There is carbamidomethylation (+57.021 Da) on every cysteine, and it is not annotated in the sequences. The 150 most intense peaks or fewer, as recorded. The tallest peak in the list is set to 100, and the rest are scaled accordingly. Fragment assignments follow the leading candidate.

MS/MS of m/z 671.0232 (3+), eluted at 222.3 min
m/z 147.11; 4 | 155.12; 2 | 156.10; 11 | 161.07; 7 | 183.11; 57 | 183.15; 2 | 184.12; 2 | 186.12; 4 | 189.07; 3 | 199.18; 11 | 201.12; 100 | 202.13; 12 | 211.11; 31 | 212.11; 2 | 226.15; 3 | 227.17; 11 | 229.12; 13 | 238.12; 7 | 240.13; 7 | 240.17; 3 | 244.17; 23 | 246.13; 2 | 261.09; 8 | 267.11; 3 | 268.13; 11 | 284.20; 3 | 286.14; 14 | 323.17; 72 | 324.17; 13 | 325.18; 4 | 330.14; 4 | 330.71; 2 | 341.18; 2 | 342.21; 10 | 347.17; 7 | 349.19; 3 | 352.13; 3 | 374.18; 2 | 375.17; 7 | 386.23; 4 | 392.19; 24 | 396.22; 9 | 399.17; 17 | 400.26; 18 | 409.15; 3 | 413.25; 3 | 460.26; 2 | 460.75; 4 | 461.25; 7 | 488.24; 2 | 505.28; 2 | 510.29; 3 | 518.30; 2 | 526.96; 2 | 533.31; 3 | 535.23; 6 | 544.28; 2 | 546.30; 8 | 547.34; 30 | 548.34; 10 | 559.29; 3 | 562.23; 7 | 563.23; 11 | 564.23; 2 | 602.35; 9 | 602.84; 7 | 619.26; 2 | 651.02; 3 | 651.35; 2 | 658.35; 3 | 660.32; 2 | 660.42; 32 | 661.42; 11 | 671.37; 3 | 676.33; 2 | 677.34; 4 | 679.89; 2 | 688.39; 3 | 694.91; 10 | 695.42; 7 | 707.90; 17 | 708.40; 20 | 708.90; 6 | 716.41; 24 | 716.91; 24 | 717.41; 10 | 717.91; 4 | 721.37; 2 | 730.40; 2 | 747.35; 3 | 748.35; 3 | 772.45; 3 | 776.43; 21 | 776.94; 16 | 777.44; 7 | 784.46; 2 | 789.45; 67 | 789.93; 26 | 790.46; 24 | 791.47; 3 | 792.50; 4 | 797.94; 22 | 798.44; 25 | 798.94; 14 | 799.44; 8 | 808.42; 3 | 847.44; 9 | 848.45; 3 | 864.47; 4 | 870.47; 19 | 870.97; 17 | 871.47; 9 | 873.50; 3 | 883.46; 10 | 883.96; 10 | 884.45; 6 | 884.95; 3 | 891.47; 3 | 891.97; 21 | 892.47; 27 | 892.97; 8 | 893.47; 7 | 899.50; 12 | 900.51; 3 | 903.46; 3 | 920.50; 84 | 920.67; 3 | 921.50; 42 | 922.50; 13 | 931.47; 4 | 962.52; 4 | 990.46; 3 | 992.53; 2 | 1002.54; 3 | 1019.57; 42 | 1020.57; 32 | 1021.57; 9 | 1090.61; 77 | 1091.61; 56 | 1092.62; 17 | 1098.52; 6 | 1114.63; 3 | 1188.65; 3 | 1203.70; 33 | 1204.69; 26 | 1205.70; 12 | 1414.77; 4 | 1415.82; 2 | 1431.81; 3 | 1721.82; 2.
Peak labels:
201.12 a2
920.50 y7
1090.61 y9
1091.61 y9 M+1
1019.57 y8
921.50 y7 M+1
1203.70 y10
660.42 y5
1020.57 y8 M+1
211.11 b2-H2O
547.34 y4
892.47 y15^2 M+1
1204.69 y10 M+1
798.44 y13^2 M+1
716.41 y12^2
392.19 YGK(carb) internal
716.91 y12^2 M+1
244.17 y2
797.94 y13^2
891.97 y15^2
708.40 y12-NH3^2 M+1
400.26 y3
707.90 y12-NH3^2
1092.62 y9 M+2
399.17 b4-H2O
798.94 y13^2 M+2
286.14 b3
229.12 b2
202.13 a2 M+1
1205.70 y10 M+2
268.13 b3-H2O
548.34 y4 M+1
883.96 y15-NH3^2 M+1
717.41 y12^2 M+2
883.46 y15-NH3^2
342.21 GK(carb)I internal
1021.57 y8 M+2
602.35 y10^2
892.97 y15^2 M+2
799.44 y13^2 M+3
261.09 ME internal
546.30 ELFR internal
161.07 GM-CO internal
893.47 y15^2 M+3
562.23 b5-H2O
708.90 y12-NH3^2 M+2
884.45 b15^2
460.75 y7^2
147.11 y1
717.91 y12^2 M+3
386.23 y6-H2O^2
884.95 b15^2 M+1
1002.54 y8-NH3
1431.81 y12
284.20 IAV internal
226.15 y2-H2O
352.13 GMY internal
409.15 GMYG internal
189.07 GM internal
510.29 y8^2
619.26 b6-H2O
505.28 YGK(carb)I internal
330.71 y5^2
676.33 b12^2
374.18 MEL internal
Sequence: EVGMYGK(carb)IAVMELFRPK, 0.99
Modifications: carbamylation on K7; Theoretical neutral mass: 2010.0431 Da; Precursor mass error: +2.3 ppm; Share of listed intensity explained: 63%; Protein match: DNA damage-binding protein 1 (DDB1, Q16531); Residues: 54-70; Species: Homo sapiens; Observed mass: 2010.048 Da; Residues whose order the peaks leave open: E1-V2, G6-K7, M11-E12

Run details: The sample under study is from Homo sapiens. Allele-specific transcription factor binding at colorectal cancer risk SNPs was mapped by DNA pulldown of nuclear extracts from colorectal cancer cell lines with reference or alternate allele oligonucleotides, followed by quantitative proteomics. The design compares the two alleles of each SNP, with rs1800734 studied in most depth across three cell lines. Conditions of this sample: strain: LoVo. Digest: trypsin. Tandem mass spectra were obtained by HCD.